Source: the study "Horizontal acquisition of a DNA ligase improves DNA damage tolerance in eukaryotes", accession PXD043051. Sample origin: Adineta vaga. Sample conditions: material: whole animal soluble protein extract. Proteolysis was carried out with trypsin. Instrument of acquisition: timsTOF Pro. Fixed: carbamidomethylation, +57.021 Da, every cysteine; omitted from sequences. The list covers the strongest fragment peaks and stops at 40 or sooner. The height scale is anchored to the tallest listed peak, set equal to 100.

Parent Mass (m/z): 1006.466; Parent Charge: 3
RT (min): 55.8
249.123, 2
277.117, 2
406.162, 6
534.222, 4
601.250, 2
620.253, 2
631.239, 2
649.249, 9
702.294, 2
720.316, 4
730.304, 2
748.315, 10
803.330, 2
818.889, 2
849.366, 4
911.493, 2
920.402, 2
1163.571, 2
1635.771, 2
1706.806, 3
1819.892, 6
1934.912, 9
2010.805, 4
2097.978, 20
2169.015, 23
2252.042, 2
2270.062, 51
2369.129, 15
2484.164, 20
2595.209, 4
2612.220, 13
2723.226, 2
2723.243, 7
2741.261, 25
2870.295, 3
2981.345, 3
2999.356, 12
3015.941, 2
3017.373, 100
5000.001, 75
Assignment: FEEQDVTAYDLAESQQHDHVCQVLR
Confidence: confident, 99%
Could also be: nothing close
Modified residues: only the fixed ones
Elemental formula: C128H193N37O46S
Monoisotopic mass: 3016.3621 Da
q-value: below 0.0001
Matched peaks: 3017.373 precursor+, 2270.062 y19+, 2741.261 y23+, 2169.015 y18+, 2097.978 y17+, 2484.164 y21+, 2369.129 y20+, 2612.220 y22+, 748.315 b6+, 1934.912 y16+, 649.249 b5+, 2723.243 y23-H2O+, 1819.892 y15+, 406.162 b3+, 849.366 b7+, 534.222 b4+, 2595.209 y22-NH3+, 2870.295 y24+, 1706.806 y14+, 1635.771 y13+, 631.239 b5-H2O+, 920.402 b8+, 249.123 a2+, 2252.042 y19-H2O+, 1163.571 y9+, 911.493 y7+, 277.117 b2+, 730.304 b6-H2O+